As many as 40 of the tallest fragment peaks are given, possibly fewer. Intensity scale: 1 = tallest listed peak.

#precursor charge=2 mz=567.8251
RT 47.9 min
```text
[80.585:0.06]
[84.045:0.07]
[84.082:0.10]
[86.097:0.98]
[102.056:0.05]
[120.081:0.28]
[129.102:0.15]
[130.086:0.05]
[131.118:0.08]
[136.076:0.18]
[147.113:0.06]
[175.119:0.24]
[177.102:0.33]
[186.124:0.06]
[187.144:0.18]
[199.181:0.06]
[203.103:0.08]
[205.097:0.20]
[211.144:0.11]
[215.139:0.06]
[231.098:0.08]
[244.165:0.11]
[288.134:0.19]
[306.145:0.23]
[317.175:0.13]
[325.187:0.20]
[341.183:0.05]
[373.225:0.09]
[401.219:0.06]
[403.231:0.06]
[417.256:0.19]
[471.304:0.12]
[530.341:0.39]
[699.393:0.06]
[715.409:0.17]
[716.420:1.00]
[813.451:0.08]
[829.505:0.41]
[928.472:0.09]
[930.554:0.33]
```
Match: GFTLWINKR (0.99)
Formula: C54H83N15O12 | Calculated monoisotopic mass: 1133.6346 Da | Precursor error: +1.0 ppm | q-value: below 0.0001 | Observed mass: 1133.636 Da | Order not fixed by the main ion series: G1-F2, N7-K8
What each peak is:
  175.119 y(1) +R
  417.256 y(3) +NK
  530.341 y(4) +I
  716.420 y(5) +W
  829.505 y(6) +L
  930.554 y(7) +T
  205.097 b(2) +GF
  306.145 b(3) +T
  699.393 y(5)-NH3
  288.134 b(3)-H2O
  401.219 b(4)-H2O
  177.102 a(2)
  187.144 int TL-CO
  215.139 int TL
  84.082 imm. K-NH3
  86.097 imm. L/I
  120.081 imm. F

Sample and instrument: Sample origin: Schistosoma mansoni. Sample conditions: material: esophageal fragment; time: adult, 45 days after mouse infection. For digestion, trypsin was used.